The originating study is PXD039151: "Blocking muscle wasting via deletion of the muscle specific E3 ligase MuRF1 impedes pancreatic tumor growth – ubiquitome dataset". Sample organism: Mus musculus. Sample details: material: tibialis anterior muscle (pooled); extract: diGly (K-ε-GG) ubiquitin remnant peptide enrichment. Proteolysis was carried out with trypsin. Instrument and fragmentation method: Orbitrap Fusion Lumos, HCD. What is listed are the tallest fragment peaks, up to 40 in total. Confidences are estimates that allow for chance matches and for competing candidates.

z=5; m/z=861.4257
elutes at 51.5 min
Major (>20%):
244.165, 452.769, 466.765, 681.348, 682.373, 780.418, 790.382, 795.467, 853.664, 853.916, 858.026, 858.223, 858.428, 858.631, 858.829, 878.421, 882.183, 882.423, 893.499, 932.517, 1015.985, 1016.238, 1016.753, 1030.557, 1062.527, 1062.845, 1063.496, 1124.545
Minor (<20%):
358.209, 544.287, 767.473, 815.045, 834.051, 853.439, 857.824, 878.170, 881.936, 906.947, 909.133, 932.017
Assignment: LRQFHLHWGSSDDHGSEHTVDGVKYAAELHLVHWNPK - 90%
Modifications: none | Error: +0.6 ppm | Explained intensity: 62% | Backbone bonds with an ion: 11 of 36 | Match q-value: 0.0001 | From protein: Carbonic anhydrase 3 (Ca3, P16015) | Residues: 90-126 | Taxon: Mus musculus | Measured neutral mass: 4302.092 Da | Residues the ladder does not order: L1-H5, W8-D13, H14-L29, P36-K37
Peaks accounted for:
244.165: y2 +PK
358.209: y3 +N
544.287: y4 +W
681.348: y5 +H
780.418: y6 +V
893.499: y7 +L
1030.557: y8 +H
1124.545: y30+++
682.373: b5
795.467: b6 +L
932.517: b7 +H
466.765: b7++
790.382: b13++
878.421: b15-H2O++
767.473: a6
857.824: prec-H2O^5
858.026: prec-NH3^5
858.223: prec-NH3^5 isotope
858.428: prec-NH3^5 2nd isotope
858.631: prec-NH3^5 3rd isotope